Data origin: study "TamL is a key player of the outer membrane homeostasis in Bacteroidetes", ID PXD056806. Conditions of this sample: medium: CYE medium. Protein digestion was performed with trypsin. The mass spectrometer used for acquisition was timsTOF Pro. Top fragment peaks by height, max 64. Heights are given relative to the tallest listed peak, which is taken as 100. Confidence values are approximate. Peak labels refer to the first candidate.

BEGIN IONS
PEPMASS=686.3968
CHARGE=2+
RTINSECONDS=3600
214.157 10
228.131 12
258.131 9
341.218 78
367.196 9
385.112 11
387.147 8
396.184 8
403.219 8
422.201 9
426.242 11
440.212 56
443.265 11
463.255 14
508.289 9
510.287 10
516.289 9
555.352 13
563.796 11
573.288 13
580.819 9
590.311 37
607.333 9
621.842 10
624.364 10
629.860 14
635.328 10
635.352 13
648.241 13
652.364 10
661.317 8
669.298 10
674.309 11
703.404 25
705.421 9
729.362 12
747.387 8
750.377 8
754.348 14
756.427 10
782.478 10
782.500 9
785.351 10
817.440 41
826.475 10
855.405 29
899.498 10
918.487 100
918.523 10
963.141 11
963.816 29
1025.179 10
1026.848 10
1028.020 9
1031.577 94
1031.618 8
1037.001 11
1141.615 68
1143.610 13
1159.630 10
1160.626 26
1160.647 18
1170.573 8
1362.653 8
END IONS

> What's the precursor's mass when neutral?
Applying (m/z − 1.00728) × 2 yields 1370.779 Da.

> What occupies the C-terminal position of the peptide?
Lysine, i.e. K.

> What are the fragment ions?
mz,ion
590.311,y5
703.404,y6 +L
817.440,y7 +N
918.487,y8 +T
1031.577,y9 +I
516.289,y9++
1159.630,y10 +Q
629.860,y11++ +V
341.218,b3 +LVQ
555.352,b5 +IT
782.478,b7 +NL
573.288,y5-NH3
1141.615,y10-H2O
652.364,b6-NH3

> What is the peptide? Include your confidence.
LVQITNLQSIDK (prob. 0.99)